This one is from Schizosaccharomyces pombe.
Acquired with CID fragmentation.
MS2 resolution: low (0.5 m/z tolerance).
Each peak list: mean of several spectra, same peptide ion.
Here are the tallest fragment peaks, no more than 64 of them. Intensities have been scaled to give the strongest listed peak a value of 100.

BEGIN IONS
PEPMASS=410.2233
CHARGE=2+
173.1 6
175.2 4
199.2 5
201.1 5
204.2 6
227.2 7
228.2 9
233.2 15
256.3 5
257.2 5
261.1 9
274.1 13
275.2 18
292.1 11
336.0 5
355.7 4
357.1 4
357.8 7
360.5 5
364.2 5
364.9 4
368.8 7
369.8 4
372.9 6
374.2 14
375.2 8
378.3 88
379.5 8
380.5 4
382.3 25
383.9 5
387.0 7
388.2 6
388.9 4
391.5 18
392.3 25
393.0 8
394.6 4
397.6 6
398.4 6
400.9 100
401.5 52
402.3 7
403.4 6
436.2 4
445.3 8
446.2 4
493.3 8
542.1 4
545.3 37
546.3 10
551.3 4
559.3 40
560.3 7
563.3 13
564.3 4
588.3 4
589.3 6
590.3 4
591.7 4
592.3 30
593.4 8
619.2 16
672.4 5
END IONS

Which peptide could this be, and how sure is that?
M[+15.9949]LNAVAGK
Confidence in the match: 99%

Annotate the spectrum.
204.2 (y2+), 233.2 (a2+), 261.1 (b2+), 275.2 (y3+), 374.2 (y4+), 375.2 (b3+), 400.9 (precursor-H2O++), 445.3 (y5+), 545.3 (b5+), 546.3 (b5+ isotope), 559.3 (y6+), 560.3 (y6+ isotope), 672.4 (y7+)

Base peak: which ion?
The identity of the m/z 400.9 peak is precursor-H2O++: the whole peptide after loss of water.

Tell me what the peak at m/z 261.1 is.
The identity of the m/z 261.1 peak is b2+: the first 2 residues (ML), charge 1+.